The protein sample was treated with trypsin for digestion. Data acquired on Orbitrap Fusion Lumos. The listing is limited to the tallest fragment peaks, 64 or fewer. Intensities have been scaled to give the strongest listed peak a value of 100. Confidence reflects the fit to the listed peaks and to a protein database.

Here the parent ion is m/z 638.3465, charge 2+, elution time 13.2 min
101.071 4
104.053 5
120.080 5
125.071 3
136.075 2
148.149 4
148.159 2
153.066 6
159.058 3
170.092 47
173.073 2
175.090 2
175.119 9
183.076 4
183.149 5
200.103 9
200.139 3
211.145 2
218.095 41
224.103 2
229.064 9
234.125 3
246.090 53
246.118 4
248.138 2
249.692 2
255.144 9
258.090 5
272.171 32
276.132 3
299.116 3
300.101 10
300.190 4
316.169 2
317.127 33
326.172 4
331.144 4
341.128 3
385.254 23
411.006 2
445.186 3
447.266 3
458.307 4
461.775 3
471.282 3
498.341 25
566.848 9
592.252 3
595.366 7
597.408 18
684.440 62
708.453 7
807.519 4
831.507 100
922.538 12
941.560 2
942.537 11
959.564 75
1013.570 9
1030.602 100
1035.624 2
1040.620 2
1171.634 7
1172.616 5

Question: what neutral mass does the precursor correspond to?
The calculation (m/z − 1.00728) × 2 returns 1274.678 Da.

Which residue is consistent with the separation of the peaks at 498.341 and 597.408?
The interval measures 99.067 and matches valine (V), residue mass 99.068.

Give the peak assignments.
y9 at 1030.602; y7 at 831.507; y8 at 959.564; y6 at 684.440; b2 at 246.090; a2 at 218.095; b3 at 317.127; y2 at 272.171; y4 at 498.341; y3 at 385.254; y5 at 597.408; y8-17 at 942.537; b3-17 at 300.101; y9-17 at 1013.570; b2-17 at 229.064; y2-17 at 255.144; y1 at 175.119; int AQ at 200.103; imm M at 104.053; int LP-28 at 183.149; imm F at 120.080; imm Q at 101.071; int MAQ at 331.144; int SVL at 300.190; b3-18 at 299.116; y8-18^2 at 471.282; b5 at 592.252; b4 at 445.186; int QF at 276.132; y8-18 at 941.560; int LP at 211.145; int QF-28 at 248.138

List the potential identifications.
NMAQFSVLLPR, firm, 99%

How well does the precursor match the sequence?
The error is -1.6 ppm relative to the theoretical m/z of 638.3475.

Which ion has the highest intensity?
The ion y9 gives the peak at m/z 1030.602; it corresponds to the last 9 residues (AQFSVLLPR), charge 1+.